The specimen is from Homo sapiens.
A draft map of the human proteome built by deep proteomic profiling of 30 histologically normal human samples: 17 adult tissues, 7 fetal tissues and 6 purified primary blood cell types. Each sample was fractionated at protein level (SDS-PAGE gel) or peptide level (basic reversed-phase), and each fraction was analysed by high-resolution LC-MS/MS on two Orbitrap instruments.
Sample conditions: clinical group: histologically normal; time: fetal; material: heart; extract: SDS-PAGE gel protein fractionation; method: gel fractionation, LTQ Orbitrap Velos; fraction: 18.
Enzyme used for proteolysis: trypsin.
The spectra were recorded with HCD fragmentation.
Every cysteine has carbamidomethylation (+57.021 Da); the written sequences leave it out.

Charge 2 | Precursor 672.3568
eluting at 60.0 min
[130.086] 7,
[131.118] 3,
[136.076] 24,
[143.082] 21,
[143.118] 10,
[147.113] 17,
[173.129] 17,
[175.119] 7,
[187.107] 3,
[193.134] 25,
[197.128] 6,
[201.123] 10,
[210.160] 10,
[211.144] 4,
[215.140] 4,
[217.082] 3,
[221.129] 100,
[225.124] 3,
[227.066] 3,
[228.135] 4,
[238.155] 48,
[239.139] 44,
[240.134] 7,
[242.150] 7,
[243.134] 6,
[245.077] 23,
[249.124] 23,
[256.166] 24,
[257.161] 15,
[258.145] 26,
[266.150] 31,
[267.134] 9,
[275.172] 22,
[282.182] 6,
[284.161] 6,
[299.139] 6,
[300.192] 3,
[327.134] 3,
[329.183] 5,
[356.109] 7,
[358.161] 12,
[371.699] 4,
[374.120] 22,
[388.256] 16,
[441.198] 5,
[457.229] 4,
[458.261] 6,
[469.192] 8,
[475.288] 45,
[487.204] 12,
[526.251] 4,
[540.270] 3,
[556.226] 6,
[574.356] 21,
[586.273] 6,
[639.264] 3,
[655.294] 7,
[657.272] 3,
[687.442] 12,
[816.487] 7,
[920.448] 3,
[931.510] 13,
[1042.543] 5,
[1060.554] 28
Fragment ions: y1-NH3 = 130.086; a1 = 143.082; y1 = 147.113; a2 = 256.166; y2-H2O = 257.161; y2-NH3 = 258.145; b2-H2O = 266.150; b2-NH3 = 267.134; y2 = 275.172; int(LVS-H2O) = 282.182; b2 = 284.161; int(LVS) = 300.192; int(SLQ) = 329.183; int(EDE-H2O) = 356.109; int(LED) = 358.161; int(EDE) = 374.120; y3 = 388.256; int(DELV) = 457.229; y4-NH3 = 458.261; y4 = 475.288; int(LEDE) = 487.204; y5 = 574.356; b5-H2O = 639.264; b5 = 657.272; y6 = 687.442; y7 = 816.487; y8 = 931.510; y9-H2O = 1042.543; y9 = 1060.554
Best candidate: [+42.0106]-QLEDELVSLQK
Probability: 99%
Modified residues: acetylation on the N-terminus | Elemental formula: C58H98N14O22 | Share of listed intensity explained: 48% | Backbone bonds with an ion: 9 of 10 | Species: Homo sapiens | Measured neutral mass: 1342.699 Da | Order not fixed by the main ion series: Q1-L2